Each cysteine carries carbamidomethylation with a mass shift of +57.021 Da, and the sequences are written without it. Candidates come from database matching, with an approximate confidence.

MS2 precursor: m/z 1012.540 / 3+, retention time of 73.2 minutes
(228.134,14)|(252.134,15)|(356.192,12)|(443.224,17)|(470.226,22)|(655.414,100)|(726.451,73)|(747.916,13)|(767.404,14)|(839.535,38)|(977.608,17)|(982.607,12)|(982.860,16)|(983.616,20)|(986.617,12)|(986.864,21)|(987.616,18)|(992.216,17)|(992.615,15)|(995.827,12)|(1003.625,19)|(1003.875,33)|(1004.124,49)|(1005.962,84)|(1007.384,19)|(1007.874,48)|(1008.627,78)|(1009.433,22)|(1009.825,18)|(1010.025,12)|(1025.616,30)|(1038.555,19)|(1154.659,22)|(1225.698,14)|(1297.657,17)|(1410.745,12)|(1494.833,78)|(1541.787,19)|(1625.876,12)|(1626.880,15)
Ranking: {"NIQSPVGATGLMQIMPATAEWIAPQIGLK": "near certain"}
Modifications: none
Theoretical neutral mass: 3034.5984 Da
Bond coverage: 14 of 28
Order not shown by the fragments: N1-I2, P5-A8, T9-L11, M12-Q13, P16-T18, P24-K29
Fragment matches: [(655.414, "y6"), (726.451, "y7"), (839.535, "y8"), (1025.616, "y9"), (1154.659, "y10"), (1225.698, "y11"), (1494.833, "y14"), (747.916, "y14(2+)"), (1625.876, "y15"), (228.134, "b2"), (356.192, "b3"), (443.224, "b4"), (767.404, "b8"), (1038.555, "b11"), (1297.657, "b13"), (1410.745, "b14"), (1541.787, "b15"), (470.226, "int(PATAE)"), (1626.880, "y15 13C")]

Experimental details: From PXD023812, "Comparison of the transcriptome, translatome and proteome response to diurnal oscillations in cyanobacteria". Species of origin: Synechocystis sp. PCC 6803 substr. GT-I. Experimental condition: strain: PCC 6803 substrain GT-I; material: cells; medium: BG-11; setting: turbidostat photobioreactor, artificial day-night light regime, 7% CO2. Digestion enzyme: trypsin. Run on Q Exactive HF, fragmented with HCD.